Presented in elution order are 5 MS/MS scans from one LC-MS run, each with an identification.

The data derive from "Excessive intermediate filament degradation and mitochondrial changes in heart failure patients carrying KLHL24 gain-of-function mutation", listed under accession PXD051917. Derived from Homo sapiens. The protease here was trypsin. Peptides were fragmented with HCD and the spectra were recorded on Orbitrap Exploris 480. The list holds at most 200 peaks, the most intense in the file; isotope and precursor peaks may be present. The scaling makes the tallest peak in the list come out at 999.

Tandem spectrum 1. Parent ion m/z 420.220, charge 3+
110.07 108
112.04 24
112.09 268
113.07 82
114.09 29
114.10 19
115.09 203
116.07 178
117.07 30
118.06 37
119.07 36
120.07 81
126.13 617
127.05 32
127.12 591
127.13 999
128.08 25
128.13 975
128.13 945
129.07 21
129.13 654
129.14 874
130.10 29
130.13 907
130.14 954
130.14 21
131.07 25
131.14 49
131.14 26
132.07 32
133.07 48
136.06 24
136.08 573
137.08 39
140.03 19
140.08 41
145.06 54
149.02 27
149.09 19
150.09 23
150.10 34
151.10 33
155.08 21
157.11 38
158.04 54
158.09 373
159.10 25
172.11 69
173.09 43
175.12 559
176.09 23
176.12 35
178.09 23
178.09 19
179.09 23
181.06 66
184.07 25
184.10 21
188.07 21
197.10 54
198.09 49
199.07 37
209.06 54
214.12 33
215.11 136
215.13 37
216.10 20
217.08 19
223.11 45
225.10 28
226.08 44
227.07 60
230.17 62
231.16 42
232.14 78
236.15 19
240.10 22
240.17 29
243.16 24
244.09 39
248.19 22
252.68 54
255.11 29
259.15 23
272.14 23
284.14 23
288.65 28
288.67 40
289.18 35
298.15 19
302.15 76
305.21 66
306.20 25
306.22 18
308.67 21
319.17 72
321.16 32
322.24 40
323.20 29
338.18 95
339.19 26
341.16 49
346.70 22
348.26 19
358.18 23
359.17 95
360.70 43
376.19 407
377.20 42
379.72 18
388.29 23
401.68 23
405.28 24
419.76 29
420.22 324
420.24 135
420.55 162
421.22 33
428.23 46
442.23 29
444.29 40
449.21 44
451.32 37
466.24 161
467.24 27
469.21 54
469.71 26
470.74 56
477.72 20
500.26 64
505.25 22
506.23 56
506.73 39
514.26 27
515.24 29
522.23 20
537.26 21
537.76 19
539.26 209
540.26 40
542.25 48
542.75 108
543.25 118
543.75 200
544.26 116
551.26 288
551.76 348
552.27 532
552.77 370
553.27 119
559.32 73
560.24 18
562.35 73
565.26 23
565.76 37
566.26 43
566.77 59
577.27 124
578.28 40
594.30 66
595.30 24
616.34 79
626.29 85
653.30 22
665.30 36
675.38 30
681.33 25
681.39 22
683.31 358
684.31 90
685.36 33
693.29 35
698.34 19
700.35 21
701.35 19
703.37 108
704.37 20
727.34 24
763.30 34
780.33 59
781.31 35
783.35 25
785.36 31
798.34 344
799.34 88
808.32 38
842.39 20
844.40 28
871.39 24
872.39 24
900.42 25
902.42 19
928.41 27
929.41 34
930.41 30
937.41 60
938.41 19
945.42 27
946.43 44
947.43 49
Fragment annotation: 175.12 (y1), 232.14 (y2), 319.17 (y3), 376.19 (y4), 539.26 (y5), 626.29 (y6), 683.31 (y7), 798.34 (y8), 231.16 (b1++), 288.67 (b2++), 360.70 (b4++), 442.23 (b5++), 470.74 (b6++), 514.26 (b7++), 157.11 (y1-H2O), 158.09 (y1-NH3), 215.11 (y2-NH3), 302.15 (y3-NH3), 358.18 (y4-H2O), 359.17 (y4-NH3), 522.23 (y5-NH3), 665.30 (y7-H2O), 780.33 (y8-H2O), 781.31 (y8-NH3), 559.32 (b2-NH3), 616.34 (b3-NH3), 308.67 (b3-NH3++), 703.37 (b4-NH3), 505.25 (b7-H2O++), 420.22 (precursor+++), 117.07 (GS-CO internal), 127.05 (GS-H2O internal), 145.06 (GS internal), 112.09 (immonium R-NH3), 136.08 (immonium Y), 305.21 (whole tag), 126.13 (reporter ion), 127.12 (reporter ion), 127.13 (reporter ion), 128.13 (reporter ion), 128.13 (reporter ion), 129.13 (reporter ion), 129.14 (reporter ion), 130.13 (reporter ion), 130.14 (reporter ion), 130.14 (reporter ion), 131.14 (reporter ion), 131.14 (reporter ion), 137.08 (immonium Y iso1), 176.12 (y1 iso1), 306.22 (whole tag iso1), 377.20 (y4 iso1), 420.55 (precursor+++ iso1), 540.26 (y5 iso1), 684.31 (y7 iso1), 704.37 (b4-NH3 iso1), 799.34 (y8 iso1)
Ranking:
  (tmtpro)-RDGSYGSGR | 0.99
Chemical formula: C45[13C]7H84N16[15N]2O18
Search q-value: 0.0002

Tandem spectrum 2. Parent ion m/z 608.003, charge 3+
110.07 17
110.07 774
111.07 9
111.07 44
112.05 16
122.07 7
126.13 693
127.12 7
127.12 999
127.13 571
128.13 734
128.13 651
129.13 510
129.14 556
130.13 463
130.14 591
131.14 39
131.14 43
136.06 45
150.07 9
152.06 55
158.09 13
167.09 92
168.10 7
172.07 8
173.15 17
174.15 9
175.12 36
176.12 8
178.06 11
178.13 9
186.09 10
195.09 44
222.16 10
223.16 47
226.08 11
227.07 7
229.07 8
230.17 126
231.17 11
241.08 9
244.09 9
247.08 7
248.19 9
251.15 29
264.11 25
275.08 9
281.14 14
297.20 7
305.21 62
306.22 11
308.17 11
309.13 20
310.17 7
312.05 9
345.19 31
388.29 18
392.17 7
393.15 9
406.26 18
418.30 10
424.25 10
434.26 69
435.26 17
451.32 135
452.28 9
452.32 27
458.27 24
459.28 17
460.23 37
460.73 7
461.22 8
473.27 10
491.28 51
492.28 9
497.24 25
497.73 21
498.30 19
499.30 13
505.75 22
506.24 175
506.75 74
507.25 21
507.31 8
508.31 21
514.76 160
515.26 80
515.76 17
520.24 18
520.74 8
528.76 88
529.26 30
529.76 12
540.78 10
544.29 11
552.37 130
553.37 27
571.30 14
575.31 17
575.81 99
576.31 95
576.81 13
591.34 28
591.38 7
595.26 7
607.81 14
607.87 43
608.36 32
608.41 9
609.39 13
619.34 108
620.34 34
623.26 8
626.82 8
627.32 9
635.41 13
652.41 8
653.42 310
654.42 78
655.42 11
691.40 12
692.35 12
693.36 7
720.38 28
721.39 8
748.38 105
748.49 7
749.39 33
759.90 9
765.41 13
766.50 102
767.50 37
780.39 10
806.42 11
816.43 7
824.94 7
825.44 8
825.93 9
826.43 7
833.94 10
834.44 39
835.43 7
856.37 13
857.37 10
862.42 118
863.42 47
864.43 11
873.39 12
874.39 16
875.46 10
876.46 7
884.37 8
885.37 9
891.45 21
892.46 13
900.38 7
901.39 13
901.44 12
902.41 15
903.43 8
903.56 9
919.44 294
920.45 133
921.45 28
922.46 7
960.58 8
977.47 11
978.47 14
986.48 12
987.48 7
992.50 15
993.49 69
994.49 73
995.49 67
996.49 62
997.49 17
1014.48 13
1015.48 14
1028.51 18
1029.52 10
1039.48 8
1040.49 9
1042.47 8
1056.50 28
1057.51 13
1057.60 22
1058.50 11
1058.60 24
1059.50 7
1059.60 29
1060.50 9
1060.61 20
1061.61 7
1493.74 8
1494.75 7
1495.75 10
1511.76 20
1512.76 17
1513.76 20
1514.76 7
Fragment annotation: 451.32 (y1), 552.37 (y2), 653.42 (y3), 766.50 (y4), 903.56 (y5), 452.28 (y5++), 960.58 (y6), 434.26 (b1), 491.28 (b2), 619.34 (b3), 748.38 (b4), 862.42 (b5), 919.44 (b6), 1056.50 (b7), 528.76 (b7++), 635.41 (y3-H2O), 748.49 (y4-H2O), 1057.60 (y7-NH3), 473.27 (b2-H2O), 901.44 (b6-H2O), 1039.48 (b7-NH3), 520.24 (b7-NH3++), 626.82 (b9-H2O++), 406.26 (a1), 591.34 (a3), 720.38 (a4), 891.45 (a6), 1028.51 (a7), 158.09 (GQ-CO internal), 167.09 (GH-CO internal), 172.07 (NG internal), 186.09 (GQ internal), 195.09 (GH internal), 223.16 (HI-CO internal), 226.08 (EN-H2O internal), 244.09 (EN internal), 251.15 (HI internal), 308.17 (GHI internal), 309.13 (NGH internal), 110.07 (immonium H), 305.21 (whole tag), 126.13 (reporter ion), 127.12 (reporter ion), 127.13 (reporter ion), 128.13 (reporter ion), 128.13 (reporter ion), 129.13 (reporter ion), 129.14 (reporter ion), 130.13 (reporter ion), 130.14 (reporter ion), 131.14 (reporter ion), 131.14 (reporter ion), 111.07 (immonium H iso1), 168.10 (GH-CO internal iso1), 306.22 (whole tag iso1), 435.26 (b1 iso1), 452.32 (y1 iso1), 492.28 (b2 iso1), 520.74 (b7-NH3++ iso1), 529.26 (b7++ iso1), 529.76 (b7++ iso2), 553.37 (y2 iso1), 620.34 (b3 iso1), 627.32 (b9-H2O++ iso1), 654.42 (y3 iso1), 655.42 (y3 iso2), 721.39 (a4 iso1), 749.39 (b4 iso1), 767.50 (y4 iso1), 863.42 (b5 iso1), 864.43 (b5 iso2), 892.46 (a6 iso1), 920.45 (b6 iso1), 921.45 (b6 iso2), 922.46 (b6 iso3), 1029.52 (a7 iso1), 1040.49 (b7-NH3 iso1), 1057.51 (b7 iso1), 1058.50 (b7 iso2), 1058.60 (y7-NH3 iso1), 1059.50 (b7 iso3), 1059.60 (y7-NH3 iso2), 1060.61 (y7-NH3 iso3)
Ranking:
  (tmtpro)-EGQENGHITTK(tmtpro) | 0.99
Chemical formula: C65[13C]14H130N18[15N]4O26
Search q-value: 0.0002

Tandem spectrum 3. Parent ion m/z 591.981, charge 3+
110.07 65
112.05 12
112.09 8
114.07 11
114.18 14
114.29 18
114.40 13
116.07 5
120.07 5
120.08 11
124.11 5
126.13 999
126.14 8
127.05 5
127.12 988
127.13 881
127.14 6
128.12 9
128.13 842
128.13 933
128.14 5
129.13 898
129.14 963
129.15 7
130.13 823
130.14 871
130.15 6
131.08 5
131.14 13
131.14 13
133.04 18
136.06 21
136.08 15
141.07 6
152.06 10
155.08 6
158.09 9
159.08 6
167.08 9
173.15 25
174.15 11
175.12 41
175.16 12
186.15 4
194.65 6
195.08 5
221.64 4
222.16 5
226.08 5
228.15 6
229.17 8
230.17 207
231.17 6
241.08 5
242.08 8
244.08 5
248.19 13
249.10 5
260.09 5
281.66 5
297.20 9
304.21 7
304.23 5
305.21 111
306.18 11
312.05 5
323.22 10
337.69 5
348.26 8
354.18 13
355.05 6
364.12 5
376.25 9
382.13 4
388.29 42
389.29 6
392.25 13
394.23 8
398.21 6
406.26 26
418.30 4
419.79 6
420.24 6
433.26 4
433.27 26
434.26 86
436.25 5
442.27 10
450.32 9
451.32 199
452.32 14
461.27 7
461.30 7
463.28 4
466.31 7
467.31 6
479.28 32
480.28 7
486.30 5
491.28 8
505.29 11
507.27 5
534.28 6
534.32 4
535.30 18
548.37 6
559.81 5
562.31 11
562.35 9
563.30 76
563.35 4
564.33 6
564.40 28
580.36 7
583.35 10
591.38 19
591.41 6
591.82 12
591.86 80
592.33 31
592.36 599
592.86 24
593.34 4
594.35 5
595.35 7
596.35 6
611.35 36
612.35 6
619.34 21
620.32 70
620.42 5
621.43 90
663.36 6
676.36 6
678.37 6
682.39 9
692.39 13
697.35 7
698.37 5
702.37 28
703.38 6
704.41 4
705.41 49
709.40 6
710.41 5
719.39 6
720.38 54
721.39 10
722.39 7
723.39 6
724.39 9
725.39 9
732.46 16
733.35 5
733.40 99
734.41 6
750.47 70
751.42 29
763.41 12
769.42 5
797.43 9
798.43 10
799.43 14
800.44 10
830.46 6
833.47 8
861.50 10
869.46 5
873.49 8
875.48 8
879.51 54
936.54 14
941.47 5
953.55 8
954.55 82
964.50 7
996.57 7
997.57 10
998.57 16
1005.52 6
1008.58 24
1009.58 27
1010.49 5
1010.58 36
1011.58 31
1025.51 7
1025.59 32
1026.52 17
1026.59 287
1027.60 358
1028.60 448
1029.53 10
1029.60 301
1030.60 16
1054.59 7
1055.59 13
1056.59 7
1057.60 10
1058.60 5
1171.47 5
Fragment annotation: 451.32 (y1), 611.35 (y2), 306.18 (y2++), 682.39 (y3), 769.42 (y4), 941.47 (y6), 433.27 (b1), 562.31 (b2), 619.34 (b3), 720.38 (b4), 833.47 (b5), 1005.52 (b7), 593.34 (y2-H2O), 702.37 (b4-H2O), 534.32 (a2), 692.39 (a4), 133.04 (immonium C(cam)), 305.21 (whole tag), 126.13 (reporter ion), 126.14 (reporter ion), 127.12 (reporter ion), 127.13 (reporter ion), 127.14 (reporter ion), 128.13 (reporter ion), 128.13 (reporter ion), 128.14 (reporter ion), 129.13 (reporter ion), 129.14 (reporter ion), 130.13 (reporter ion), 130.14 (reporter ion), 131.14 (reporter ion), 131.14 (reporter ion), 452.32 (y1 iso1), 612.35 (y2 iso1), 703.38 (b4-H2O iso1), 721.39 (b4 iso1), 722.39 (b4 iso2), 723.39 (b4 iso3)
Ranking:
  (tmtpro)-QEGTLGDSAC(cam)K(tmtpro) | 0.90
Chemical formula: C61[13C]14H126N16[15N]4O26S
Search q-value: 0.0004

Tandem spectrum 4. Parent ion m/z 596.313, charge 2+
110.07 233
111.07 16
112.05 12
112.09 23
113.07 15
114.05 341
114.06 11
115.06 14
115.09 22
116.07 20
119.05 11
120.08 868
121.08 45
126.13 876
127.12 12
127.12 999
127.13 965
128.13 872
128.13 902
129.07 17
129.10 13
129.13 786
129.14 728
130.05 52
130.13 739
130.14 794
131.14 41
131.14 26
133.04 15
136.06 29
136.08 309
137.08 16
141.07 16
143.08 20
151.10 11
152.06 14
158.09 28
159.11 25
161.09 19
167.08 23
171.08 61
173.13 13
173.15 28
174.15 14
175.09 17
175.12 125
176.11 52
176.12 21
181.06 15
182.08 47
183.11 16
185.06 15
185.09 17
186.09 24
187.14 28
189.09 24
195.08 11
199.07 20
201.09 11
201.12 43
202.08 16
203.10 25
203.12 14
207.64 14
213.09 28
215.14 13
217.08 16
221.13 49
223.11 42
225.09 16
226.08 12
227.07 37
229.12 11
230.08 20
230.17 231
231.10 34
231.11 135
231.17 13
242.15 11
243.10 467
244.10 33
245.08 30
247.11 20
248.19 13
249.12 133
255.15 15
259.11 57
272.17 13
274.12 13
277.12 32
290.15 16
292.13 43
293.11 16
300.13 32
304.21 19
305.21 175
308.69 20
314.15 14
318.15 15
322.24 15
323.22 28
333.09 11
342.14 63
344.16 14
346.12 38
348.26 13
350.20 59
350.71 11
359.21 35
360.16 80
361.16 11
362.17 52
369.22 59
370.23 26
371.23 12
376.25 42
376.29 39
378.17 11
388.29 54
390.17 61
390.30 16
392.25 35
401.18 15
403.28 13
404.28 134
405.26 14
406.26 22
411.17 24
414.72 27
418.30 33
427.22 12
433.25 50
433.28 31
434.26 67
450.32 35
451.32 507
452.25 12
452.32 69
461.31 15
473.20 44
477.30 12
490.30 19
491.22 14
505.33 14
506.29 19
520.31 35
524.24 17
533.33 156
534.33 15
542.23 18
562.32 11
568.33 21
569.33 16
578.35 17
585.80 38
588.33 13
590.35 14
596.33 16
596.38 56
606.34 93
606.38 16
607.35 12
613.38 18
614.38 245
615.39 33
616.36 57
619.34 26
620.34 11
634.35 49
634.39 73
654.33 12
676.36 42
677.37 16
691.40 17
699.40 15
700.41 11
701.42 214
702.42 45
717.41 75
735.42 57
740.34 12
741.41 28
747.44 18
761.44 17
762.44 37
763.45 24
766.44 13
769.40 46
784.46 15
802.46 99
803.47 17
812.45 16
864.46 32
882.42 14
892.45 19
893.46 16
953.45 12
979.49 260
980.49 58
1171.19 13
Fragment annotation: 451.32 (y1), 614.38 (y2), 701.42 (y3), 802.46 (y4), 114.05 (b1), 243.10 (b2), 390.17 (b3), 491.22 (b4), 596.38 (y2-H2O), 784.46 (y4-H2O), 225.09 (b2-H2O), 473.20 (b4-H2O), 362.17 (a3), 161.09 (TS-CO internal), 171.08 (TS-H2O internal), 189.09 (TS internal), 221.13 (FT-CO internal), 231.11 (FT-H2O internal), 249.12 (FT internal), 259.11 (EF-H2O internal), 277.12 (EF internal), 360.16 (EFT-H2O internal), 378.17 (EFT internal), 120.08 (immonium F), 136.08 (immonium Y), 305.21 (whole tag), 126.13 (reporter ion), 127.12 (reporter ion), 127.12 (reporter ion), 127.13 (reporter ion), 128.13 (reporter ion), 128.13 (reporter ion), 129.13 (reporter ion), 129.14 (reporter ion), 130.13 (reporter ion), 130.14 (reporter ion), 131.14 (reporter ion), 131.14 (reporter ion), 115.06 (b1 iso1), 121.08 (immonium F iso1), 137.08 (immonium Y iso1), 244.10 (b2 iso1), 361.16 (EFT-H2O internal iso1), 452.32 (y1 iso1), 615.39 (y2 iso1), 702.42 (y3 iso1), 803.47 (y4 iso1)
Ranking:
  (ac)-AEFTSYK(tmtpro) | 0.99
Chemical formula: C49[13C]7H83N9[15N]2O17
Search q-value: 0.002

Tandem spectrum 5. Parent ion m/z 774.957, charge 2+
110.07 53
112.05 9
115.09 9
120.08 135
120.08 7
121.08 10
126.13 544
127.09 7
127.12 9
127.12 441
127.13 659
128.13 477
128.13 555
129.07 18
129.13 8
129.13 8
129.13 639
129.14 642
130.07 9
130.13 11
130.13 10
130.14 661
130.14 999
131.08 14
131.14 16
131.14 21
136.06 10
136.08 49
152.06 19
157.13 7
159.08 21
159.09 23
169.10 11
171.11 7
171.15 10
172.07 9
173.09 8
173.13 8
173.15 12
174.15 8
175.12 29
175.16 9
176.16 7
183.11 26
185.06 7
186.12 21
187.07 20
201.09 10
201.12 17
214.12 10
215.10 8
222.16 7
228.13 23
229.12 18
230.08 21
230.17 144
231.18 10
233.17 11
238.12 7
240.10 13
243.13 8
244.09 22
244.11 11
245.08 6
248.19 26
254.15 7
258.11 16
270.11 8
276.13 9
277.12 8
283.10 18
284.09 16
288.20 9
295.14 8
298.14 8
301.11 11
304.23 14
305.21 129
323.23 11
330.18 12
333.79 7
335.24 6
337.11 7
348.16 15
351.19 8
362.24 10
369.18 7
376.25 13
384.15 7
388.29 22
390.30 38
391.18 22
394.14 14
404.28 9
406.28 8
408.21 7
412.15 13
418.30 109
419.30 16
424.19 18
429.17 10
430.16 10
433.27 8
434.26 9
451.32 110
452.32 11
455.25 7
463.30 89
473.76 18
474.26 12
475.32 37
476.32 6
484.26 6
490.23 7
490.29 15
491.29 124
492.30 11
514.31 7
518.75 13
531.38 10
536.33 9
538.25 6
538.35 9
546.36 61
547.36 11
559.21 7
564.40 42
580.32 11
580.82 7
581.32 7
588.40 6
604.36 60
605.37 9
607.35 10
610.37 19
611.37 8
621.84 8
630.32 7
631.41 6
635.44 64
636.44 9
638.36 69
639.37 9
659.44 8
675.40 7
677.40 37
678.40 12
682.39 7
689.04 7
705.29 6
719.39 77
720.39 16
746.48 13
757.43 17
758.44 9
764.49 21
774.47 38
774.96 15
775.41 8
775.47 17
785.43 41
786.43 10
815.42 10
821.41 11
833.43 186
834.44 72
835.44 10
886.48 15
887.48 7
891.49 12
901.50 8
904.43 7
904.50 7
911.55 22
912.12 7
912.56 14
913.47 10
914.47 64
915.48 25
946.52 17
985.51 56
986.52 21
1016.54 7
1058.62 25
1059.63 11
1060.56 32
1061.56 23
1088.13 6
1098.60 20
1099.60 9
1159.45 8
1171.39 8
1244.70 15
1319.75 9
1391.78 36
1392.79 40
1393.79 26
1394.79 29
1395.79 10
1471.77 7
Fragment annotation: 451.32 (y1), 564.40 (y2), 635.44 (y3), 764.49 (y4), 911.55 (y5), 1058.62 (y6), 491.29 (b1), 638.36 (b2), 785.43 (b3), 914.47 (b4), 985.51 (b5), 1098.60 (b6), 463.30 (a1), 610.37 (a2), 757.43 (a3), 886.48 (a4), 774.96 (precursor++), 348.16 (FEA internal), 424.19 (FFE internal), 120.08 (immonium F), 159.09 (immonium W), 305.21 (whole tag), 126.13 (reporter ion), 127.12 (reporter ion), 127.12 (reporter ion), 127.13 (reporter ion), 128.13 (reporter ion), 128.13 (reporter ion), 129.13 (reporter ion), 129.13 (reporter ion), 129.13 (reporter ion), 129.14 (reporter ion), 130.13 (reporter ion), 130.13 (reporter ion), 130.14 (reporter ion), 130.14 (reporter ion), 131.14 (reporter ion), 131.14 (reporter ion), 121.08 (immonium F iso1), 452.32 (y1 iso1), 492.30 (b1 iso1), 611.37 (a2 iso1), 636.44 (y3 iso1), 639.37 (b2 iso1), 758.44 (a3 iso1), 786.43 (b3 iso1), 912.56 (y5 iso1), 915.48 (b4 iso1), 986.52 (b5 iso1), 1059.63 (y6 iso1), 1099.60 (b6 iso1)
Ranking:
  (tmtpro)-WFFEALK(tmtpro) | 0.99
Chemical formula: C65[13C]14H115N11[15N]4O16
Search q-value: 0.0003